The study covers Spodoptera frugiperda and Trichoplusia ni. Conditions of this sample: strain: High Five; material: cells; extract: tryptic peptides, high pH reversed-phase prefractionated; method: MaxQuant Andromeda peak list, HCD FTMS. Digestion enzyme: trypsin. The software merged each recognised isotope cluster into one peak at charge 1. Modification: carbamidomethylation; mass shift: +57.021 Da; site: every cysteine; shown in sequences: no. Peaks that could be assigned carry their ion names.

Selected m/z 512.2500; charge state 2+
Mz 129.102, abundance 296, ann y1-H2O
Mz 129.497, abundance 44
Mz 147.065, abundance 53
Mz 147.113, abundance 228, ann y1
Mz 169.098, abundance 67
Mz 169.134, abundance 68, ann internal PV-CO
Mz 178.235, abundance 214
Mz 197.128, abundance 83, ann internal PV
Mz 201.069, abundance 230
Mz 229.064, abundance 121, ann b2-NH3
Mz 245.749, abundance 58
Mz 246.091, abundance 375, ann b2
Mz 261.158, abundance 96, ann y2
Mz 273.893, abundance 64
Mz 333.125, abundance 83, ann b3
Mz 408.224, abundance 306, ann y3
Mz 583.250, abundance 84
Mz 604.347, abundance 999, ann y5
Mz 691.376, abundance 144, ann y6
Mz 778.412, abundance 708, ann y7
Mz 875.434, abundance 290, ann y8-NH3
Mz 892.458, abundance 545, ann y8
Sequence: MNSSPVFNK
Chance of being right: 99%
Mods: none
Chemical formula: C44H70N12O14S
Error: -0.1 ppm
Share of listed intensity explained: 84%
Cleavages seen: 7 of 8
Observed mass: 1022.485 Da